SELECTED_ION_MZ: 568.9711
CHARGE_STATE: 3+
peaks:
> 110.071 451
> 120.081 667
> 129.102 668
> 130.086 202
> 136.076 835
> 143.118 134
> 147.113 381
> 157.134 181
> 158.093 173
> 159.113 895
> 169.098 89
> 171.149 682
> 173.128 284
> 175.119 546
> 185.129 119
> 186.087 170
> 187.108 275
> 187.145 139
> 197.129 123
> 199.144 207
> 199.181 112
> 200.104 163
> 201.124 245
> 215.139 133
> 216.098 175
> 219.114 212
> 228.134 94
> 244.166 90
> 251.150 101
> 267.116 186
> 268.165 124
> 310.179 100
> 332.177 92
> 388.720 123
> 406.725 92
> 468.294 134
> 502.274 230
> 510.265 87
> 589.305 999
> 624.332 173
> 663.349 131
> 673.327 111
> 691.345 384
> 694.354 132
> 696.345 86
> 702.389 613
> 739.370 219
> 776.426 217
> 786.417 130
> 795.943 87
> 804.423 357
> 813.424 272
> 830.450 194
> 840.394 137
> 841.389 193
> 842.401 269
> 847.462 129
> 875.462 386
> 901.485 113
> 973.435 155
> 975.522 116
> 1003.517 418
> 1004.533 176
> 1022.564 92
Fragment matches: 136.076 imm Y, 158.093 y_1-17, 175.119 y_1, 215.139 a_2, 406.725 y_7-18(2+), 502.274 y_4, 510.265 b_4-18, 589.305 y_5, 663.349 a_5, 673.327 b_5-18, 691.345 b_5, 702.389 y_6, 776.426 a_6, 786.417 b_6-18, 804.423 b_6, 813.424 y_7-17, 830.450 y_7, 847.462 a_7, 875.462 b_7, 901.485 y_8, 975.522 a_8, 1003.517 b_8
Candidate: ELREYLAQLSNNVR
Assignment confidence: 99%
Lower-ranked matches: none
Mods: none; Chemical formula: C73H121N23O24; Matched intensity: 42%; Cleavages seen: 7 of 13; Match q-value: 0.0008; Organism: Homo sapiens; Neutral mass: 1703.891 Da; Order not shown by the fragments: E1-Y5, N11-V13

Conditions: Derived from Homo sapiens. Conditions of this sample: material: integrin adhesion complexes from keratinocytes; time: 72 h culture; extract: DTBP-crosslinked integrin adhesion complex isolation, in-gel trypsin digestion. Proteins were subjected to digestion with trypsin. The experiment used Q Exactive HF as its mass spectrometer.